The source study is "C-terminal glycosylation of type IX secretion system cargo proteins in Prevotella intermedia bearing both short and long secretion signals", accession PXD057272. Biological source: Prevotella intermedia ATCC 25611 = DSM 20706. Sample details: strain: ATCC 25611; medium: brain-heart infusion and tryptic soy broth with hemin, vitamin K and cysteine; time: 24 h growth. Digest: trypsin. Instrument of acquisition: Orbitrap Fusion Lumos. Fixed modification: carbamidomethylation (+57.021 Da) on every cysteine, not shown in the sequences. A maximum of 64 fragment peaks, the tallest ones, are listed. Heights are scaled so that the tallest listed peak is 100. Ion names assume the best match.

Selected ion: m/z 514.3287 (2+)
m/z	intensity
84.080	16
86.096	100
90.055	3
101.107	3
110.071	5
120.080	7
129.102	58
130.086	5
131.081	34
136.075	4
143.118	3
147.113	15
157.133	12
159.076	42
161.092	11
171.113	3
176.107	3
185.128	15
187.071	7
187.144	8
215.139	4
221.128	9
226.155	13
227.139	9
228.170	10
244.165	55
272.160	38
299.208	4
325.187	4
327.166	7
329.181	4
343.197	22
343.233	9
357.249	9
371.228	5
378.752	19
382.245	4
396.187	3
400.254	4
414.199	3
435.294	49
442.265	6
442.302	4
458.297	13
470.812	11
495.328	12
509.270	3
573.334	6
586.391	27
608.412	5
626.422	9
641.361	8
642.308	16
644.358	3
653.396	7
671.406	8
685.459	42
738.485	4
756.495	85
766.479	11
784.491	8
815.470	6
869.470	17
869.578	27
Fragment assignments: 147.113 is y1; 244.165 is y2; 357.249 is y3; 458.297 is y4; 586.391 is y5; 685.459 is y6; 343.233 is y6^2; 756.495 is y7; 378.752 is y7^2; 869.578 is y8; 435.294 is y8^2; 470.812 is y9^2; 159.076 is b2; 272.160 is b3; 343.197 is b4; 442.265 is b5; 671.406 is b7; 784.491 is b8; 129.102 is y1-18; 130.086 is y1-17; 226.155 is y2-18; 227.139 is y2-17; 738.485 is y7-18; 325.187 is b4-18; 653.396 is b7-18; 766.479 is b8-18; 131.081 is a2; 143.118 is internal AV-28; 157.133 is internal AI-28; 171.113 is internal AV; 185.128 is internal AI; 187.144 is internal TL-28; 215.139 is internal TL; 228.170 is internal VK; 299.208 is internal AVK; 400.254 is internal AVKT; 442.302 is internal VKTL; 84.080 is imm(K-17); 86.096 is imm(L/I); 101.107 is imm(K)
Peptide call: SAIAVKTLPK
Probability correct: 99%
Modified residues: none; Molecular formula: C47H86N12O13; Explained intensity: 84%; Backbone bonds with an ion: 9 of 9; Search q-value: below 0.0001; Observed mass: 1026.643 Da; Residues the ladder does not order: none